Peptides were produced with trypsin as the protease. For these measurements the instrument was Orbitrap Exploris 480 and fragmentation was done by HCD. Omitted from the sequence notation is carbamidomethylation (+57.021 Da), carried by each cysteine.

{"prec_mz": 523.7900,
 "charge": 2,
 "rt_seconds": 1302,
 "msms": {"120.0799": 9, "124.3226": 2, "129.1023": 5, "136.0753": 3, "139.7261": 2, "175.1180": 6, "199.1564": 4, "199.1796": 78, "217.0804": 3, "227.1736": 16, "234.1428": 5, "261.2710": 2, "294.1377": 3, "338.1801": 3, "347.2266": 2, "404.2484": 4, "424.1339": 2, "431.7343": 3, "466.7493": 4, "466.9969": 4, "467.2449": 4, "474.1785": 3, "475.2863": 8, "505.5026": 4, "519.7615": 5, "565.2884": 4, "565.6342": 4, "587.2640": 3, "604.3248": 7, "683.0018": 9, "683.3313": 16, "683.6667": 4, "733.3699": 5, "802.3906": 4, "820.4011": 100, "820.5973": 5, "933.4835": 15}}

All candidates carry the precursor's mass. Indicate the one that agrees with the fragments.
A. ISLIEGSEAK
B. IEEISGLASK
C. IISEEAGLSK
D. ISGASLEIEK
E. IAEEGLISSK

Final answer: C, IISEEAGLSK.

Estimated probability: 0.99
Identified fragments:
y2	234.1428
y3	347.2266
y4	404.2484
y5	475.2863
y6	604.3248
y7	733.3699
y8	820.4011
y9	933.4835
y9++	467.2449
b2	227.1736
y1-H2O	129.1023
y8-H2O	802.3906
a2	199.1796
int SE	217.0804